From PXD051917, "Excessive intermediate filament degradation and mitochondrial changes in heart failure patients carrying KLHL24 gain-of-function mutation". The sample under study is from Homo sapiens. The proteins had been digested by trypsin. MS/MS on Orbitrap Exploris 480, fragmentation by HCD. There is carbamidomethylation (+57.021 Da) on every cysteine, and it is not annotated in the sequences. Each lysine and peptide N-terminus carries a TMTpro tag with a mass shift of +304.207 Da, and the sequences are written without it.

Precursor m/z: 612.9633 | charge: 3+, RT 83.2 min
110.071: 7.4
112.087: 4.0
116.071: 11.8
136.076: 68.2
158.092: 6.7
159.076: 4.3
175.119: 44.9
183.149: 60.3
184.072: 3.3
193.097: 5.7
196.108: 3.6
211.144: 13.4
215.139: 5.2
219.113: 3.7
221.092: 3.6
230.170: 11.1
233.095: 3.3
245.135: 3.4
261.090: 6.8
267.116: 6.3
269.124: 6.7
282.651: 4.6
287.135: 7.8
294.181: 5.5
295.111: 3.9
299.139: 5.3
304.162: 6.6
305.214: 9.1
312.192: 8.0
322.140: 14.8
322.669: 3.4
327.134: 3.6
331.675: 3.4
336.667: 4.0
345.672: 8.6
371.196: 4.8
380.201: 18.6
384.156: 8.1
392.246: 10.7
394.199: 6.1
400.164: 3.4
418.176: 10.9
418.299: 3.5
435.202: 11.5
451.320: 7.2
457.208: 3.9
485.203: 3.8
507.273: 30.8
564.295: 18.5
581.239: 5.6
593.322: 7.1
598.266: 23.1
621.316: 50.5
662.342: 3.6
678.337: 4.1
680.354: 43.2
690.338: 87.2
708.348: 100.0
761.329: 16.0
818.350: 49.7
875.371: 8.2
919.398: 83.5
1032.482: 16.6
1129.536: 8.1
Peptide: SDGGSPITGYYMER
Chance of being right: 99%
Modified residues: only the fixed ones
Molecular formula: C73[13C]7H122N18[15N]2O27S
Monoisotopic mass: 1835.8685 Da
Mass error: -0.2 ppm
Matched intensity: 86%
Bond coverage: 13 of 13
Protein's organism: Homo sapiens
Stretches of unproven order: none
Ion assignments: b5 708.348 | b5-H2O 690.338 | y7 919.398 | immonium Y 136.076 | PI-CO internal 183.149 | b4 621.316 | y6 818.350 | y1 175.119 | a5 680.354 | b2 507.273 | y4 598.266 | b3 564.295 | y8 1032.482 | y5 761.329 | TGY internal 322.140 | PI internal 211.144 | y3 435.202 | y3-NH3 418.176 | b1 392.246 | whole tag 305.214 | y9 1129.536 | GYY internal 384.156 | PIT internal 312.192 | y2-NH3 287.135 | a4 593.322 | ME internal 261.090 | y1-NH3 158.092 | y2 304.162 | YM-CO internal 267.116 | GY-CO internal 193.097 | y4-NH3 581.239 | PIT-H2O internal 294.181 | YY-CO internal 299.139 | IT internal 215.139 | TG internal 159.076 | immonium R-NH3 112.087 | YM internal 295.111 | TGYY internal 485.203 | GY internal 221.092 | YY internal 327.134 | ME-CO internal 233.095